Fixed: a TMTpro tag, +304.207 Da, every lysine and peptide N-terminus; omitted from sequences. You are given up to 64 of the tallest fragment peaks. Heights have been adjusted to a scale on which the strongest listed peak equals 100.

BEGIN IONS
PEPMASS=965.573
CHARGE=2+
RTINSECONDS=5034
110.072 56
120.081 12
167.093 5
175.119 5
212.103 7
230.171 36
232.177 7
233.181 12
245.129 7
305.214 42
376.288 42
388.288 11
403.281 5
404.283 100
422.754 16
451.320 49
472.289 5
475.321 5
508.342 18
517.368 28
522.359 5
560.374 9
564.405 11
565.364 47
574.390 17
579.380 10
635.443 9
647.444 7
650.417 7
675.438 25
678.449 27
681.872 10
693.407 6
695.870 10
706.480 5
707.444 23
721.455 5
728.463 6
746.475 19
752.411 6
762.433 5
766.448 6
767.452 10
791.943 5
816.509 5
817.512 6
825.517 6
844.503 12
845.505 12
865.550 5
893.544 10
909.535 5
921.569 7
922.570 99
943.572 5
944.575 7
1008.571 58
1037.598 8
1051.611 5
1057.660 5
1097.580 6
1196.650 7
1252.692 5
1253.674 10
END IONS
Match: VLGTAFDPFLGGK (99%)
Mods: only the fixed ones
Chemical formula: C79[13C]14H146N16[15N]4O23
Calculated monoisotopic mass: 1929.1221 Da
Matched intensity: 61%
From protein: Heat shock protein 105 kDa (Hsph1, Q61699)
Protein positions: 222-234
Species: Mus musculus
Residues whose order the peaks leave open: none
What each peak is: 120.081 (imm. F), 245.129 (internal PF), 305.214 (whole tag), 376.288 (a1), 404.283 (b1), 451.320 (y1), 508.342 (y2), 517.368 (b2), 565.364 (y3), 574.390 (b3), 647.444 (a4), 675.438 (b4), 678.449 (y4), 728.463 (b5-H2O), 746.475 (b5), 825.517 (y5), 865.550 (a6), 893.544 (b6), 922.570 (y6), 1008.571 (b7), 1037.598 (y7), 1252.692 (b9)
Likely also present: VVGFHVLGPNAGEVTQGFAAALK (3+), giving 560.374 (b3), 564.405 (y2), 635.443 (y3), 706.480 (y4), 707.444 (b4), 844.503 (b5), 943.572 (b6)

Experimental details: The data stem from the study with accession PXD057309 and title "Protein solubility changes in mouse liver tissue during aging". The sample was sourced from Mus musculus. Conditions of this sample: run type: fraction series; material: liver; fraction: 15. The peptides come from proteins digested with trypsin. Mass spectrometer: Orbitrap Exploris 480. Fragmentation method: HCD.